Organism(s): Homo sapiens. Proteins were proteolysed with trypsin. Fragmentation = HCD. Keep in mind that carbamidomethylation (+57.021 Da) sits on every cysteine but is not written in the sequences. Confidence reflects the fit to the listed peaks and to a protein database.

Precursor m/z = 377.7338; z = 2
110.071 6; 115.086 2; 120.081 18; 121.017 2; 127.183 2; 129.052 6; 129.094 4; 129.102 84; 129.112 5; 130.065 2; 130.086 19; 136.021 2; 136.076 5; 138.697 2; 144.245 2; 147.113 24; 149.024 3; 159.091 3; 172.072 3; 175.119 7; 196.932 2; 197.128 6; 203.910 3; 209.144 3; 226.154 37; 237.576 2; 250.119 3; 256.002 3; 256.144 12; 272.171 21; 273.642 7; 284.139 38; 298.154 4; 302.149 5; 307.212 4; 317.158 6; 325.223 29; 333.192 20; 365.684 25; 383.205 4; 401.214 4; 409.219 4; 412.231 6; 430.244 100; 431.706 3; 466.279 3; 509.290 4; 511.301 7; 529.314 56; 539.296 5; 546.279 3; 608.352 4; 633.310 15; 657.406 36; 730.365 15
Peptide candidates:
- PKVPWK - very strong
Modifications: none
Molecular formula: C38H59N9O7
Monoisotopic mass: 753.4537 Da
Error: -0.9 ppm
Backbone bonds with an ion: 5 of 5
From protein: dTDP-D-glucose 4,6-dehydratase (TGDS, O95455)
Protein's organism: Homo sapiens
Order not shown by the fragments: none
Assignments:
129.102 → y1-H2O
130.086 → y1-NH3
147.113 → y1
159.091 → imm. W
197.128 → internal-VP
226.154 → b2
256.144 → internal-PW-CO
284.139 → internal-PW
307.212 → b3-H2O
325.223 → b3
333.192 → y2
383.205 → internal-VPW
412.231 → y3-H2O
430.244 → y3
511.301 → y4-H2O
529.314 → y4
608.352 → b5
657.406 → y5